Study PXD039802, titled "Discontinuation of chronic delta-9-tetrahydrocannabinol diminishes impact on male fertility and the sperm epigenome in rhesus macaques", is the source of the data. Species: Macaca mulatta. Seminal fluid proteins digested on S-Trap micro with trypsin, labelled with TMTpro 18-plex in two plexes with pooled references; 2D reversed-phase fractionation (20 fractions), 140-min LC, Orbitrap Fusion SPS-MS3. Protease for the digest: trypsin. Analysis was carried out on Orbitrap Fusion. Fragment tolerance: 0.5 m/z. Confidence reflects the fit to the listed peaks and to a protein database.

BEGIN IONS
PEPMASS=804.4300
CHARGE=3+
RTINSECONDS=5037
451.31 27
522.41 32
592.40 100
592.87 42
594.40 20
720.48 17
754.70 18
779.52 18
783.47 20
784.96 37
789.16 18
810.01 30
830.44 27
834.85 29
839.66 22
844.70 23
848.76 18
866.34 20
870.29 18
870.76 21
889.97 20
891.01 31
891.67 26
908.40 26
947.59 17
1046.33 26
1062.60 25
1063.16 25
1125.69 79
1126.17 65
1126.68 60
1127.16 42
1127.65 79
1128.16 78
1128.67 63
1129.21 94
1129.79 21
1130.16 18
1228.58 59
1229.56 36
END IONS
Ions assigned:
* 908.40 = y7
* 1228.58 = y9
* 592.40 = b5++
* 891.01 = b9++
* 947.59 = b10++
* 1062.60 = b12++
* 1229.56 = y9 isotope
Candidates:
- (tmtpro)-K(tmtpro)AFLDC(cam)C(cam)NYITELR | 0.90
Modified residues: a TMTpro tag on the N-terminus, a TMTpro tag on K1, carbamidomethylation on C6 and carbamidomethylation on C7 | Theoretical neutral mass: 2410.2634 Da | Share of listed intensity explained: 20% | Observed mass: 2410.268 Da | Stretches of unproven order: K1-D5, N8-Y9, T11-E12, L13-R14